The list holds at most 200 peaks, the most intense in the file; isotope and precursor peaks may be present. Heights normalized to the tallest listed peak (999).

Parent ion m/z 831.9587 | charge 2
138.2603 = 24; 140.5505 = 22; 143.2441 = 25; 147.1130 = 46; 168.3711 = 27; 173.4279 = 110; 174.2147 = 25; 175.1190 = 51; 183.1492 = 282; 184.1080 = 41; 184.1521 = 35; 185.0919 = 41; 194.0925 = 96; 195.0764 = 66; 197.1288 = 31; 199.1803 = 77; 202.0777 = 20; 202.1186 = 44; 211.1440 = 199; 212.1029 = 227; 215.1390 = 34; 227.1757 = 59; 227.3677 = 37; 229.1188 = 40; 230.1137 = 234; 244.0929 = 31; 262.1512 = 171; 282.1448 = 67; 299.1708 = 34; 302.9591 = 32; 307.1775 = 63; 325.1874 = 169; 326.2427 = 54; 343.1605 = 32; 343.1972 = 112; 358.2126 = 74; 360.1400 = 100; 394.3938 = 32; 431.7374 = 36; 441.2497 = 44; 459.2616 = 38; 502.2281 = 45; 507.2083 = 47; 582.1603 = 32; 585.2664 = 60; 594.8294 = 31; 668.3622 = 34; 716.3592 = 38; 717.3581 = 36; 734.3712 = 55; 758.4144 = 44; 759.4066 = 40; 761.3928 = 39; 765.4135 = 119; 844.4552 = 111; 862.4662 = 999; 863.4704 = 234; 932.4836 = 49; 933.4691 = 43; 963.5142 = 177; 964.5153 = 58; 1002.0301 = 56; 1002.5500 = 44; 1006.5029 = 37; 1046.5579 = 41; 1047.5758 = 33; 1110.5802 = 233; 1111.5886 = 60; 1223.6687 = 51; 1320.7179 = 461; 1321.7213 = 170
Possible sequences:
  QTLPIFTPPGSYTLK	99%
Mods: none; Monoisotopic mass: 1661.9029 Da; Precursor error: -0.0 ppm; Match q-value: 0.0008
Fragment assignments: 147.1130 y1; 668.3622 y6; 765.4135 y7; 862.4662 y8; 431.7374 y8^2+; 963.5142 y9; 1110.5802 y10; 1223.6687 y11; 1320.7179 y12; 230.1137 b2; 343.1972 b3; 844.4552 y8-18; 212.1029 b2-18; 325.1874 b3-18; 202.1186 a2; 183.1492 internal LP-28; 197.1288 internal TL-18; 211.1440 internal LP; 215.1390 internal TL; 358.2126 internal PIF; 459.2616 internal PIFT; 502.2281 internal PPGSY; 184.1521 internal LP-28 M+1; 863.4704 y8 M+1; 964.5153 y9 M+1; 1111.5886 y10 M+1; 1321.7213 y12 M+1

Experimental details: Digestion: trypsin. Instrument: Orbitrap Fusion; fragmentation: HCD.